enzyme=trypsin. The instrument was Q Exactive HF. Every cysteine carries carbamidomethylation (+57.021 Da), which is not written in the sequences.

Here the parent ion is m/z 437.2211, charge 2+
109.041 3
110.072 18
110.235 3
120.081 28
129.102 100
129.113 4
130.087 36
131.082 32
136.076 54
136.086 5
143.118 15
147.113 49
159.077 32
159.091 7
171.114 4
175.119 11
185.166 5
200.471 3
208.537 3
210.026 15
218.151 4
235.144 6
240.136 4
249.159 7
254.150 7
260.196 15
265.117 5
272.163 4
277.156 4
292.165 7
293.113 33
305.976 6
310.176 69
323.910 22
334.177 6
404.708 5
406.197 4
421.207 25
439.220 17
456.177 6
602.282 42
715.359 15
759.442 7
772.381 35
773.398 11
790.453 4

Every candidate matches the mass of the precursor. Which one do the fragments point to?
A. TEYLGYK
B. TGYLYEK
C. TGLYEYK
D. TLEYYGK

Answer: C

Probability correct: 99%
Assigned peaks: 129.102 is y1-H2O | 130.087 is y1-NH3 | 131.082 is a2 | 136.076 is Imm-Y | 143.118 is int. GL-CO | 147.113 is y1 | 159.077 is b2 | 171.114 is int. GL | 249.159 is int. LY-CO | 254.150 is b3-H2O | 265.117 is int. YE-CO | 272.163 is b3 | 277.156 is int. LY | 292.165 is y2-H2O | 293.113 is int. YE | 310.176 is y2 | 334.177 is int. GLY | 406.197 is int. LYE | 421.207 is y3-H2O | 439.220 is y3 | 456.177 is int. YEY | 602.282 is y4 | 715.359 is y5 | 772.381 is y6